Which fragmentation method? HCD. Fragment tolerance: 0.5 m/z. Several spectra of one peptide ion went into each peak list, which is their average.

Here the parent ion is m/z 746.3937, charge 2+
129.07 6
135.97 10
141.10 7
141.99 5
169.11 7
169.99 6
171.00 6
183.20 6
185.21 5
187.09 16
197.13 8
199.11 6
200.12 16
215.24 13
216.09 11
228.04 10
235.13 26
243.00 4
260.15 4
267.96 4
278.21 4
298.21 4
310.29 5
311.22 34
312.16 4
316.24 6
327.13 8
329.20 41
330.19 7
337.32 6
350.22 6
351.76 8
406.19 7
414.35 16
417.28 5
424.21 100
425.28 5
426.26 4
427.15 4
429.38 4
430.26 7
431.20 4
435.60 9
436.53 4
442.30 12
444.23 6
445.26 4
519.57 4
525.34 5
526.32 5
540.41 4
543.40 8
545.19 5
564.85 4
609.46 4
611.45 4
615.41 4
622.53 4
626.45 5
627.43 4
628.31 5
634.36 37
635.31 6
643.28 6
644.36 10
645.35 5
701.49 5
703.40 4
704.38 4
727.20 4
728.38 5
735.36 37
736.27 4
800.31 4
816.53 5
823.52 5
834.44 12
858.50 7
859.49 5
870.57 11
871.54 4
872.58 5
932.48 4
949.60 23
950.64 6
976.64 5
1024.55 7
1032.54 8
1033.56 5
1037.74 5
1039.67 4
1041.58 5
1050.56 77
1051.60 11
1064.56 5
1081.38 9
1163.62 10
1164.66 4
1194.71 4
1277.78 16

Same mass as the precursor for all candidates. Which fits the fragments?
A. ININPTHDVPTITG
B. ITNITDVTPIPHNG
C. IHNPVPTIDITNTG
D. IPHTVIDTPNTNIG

Selected: B, ITNITDVTPIPHNG. Matched b and y fragment ions: 3 for A, 16 for B, 3 for C and 2 for D.

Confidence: secure, 99%
Matched peaks: a2 = 187.09; b2-H2O = 197.13; b2 = 215.24; b3-H2O = 311.22; y3 = 327.13; b3 = 329.20; y4-H2O = 406.19; a4 = 414.35; y4 = 424.21; b4 = 442.30; b5-H2O = 525.34; b5 = 543.40; y6 = 634.36; y6 13C = 635.31; y7 = 735.36; y7 13C = 736.27; y8-H2O = 816.53; y8 = 834.44; b8 = 858.50; y9-NH3 = 932.48; y9 = 949.60; y9 13C = 950.64; y10-H2O = 1032.54; y10 = 1050.56; y11 = 1163.62; y11 13C = 1164.66; y12 = 1277.78